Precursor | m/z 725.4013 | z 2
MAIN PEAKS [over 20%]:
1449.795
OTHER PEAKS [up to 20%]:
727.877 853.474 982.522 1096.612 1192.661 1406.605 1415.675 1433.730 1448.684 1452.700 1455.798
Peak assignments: y6 (853.474), y7 (982.522), y9 (1192.661), prec (1449.795)
Candidates:
#1 KEPLETLK(+86.04)SYR	0.40

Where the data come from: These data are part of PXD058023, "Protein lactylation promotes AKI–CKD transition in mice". The sample was sourced from Mus musculus. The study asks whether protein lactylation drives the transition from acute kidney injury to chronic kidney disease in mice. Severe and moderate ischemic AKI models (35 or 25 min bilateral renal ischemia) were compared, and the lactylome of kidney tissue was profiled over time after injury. Conditions of this sample: material: kidney. Digestion was done with trypsin. Run on timsTOF Pro. The software merged each recognised isotope cluster into one peak at charge 1.